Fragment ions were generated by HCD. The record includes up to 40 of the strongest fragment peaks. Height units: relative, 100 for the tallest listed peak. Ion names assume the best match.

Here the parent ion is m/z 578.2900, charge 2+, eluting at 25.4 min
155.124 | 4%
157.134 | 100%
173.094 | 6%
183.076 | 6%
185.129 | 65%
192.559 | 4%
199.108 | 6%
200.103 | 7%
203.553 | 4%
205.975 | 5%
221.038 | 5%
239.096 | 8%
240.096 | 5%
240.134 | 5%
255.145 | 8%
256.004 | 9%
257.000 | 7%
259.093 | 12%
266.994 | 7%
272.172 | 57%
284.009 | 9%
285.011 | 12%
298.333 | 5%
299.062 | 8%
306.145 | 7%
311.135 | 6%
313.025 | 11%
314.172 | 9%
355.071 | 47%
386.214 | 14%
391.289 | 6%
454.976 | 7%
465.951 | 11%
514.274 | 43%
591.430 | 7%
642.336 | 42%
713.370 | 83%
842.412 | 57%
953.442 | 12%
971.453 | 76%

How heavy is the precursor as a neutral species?
1154.565 Da, where the mass equals 2 times (m/z − 1.00728).

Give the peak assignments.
{"272.172": "y2", "386.214": "y3", "514.274": "y4", "642.336": "y5", "713.370": "y6", "842.412": "y7", "971.453": "y8", "185.129": "b2", "314.172": "b3", "255.145": "y2-NH3", "953.442": "y8-H2O", "157.134": "a2", "200.103": "internal-AQ", "259.093": "internal-EE"}

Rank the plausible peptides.
ALEEAQQNPR - 99%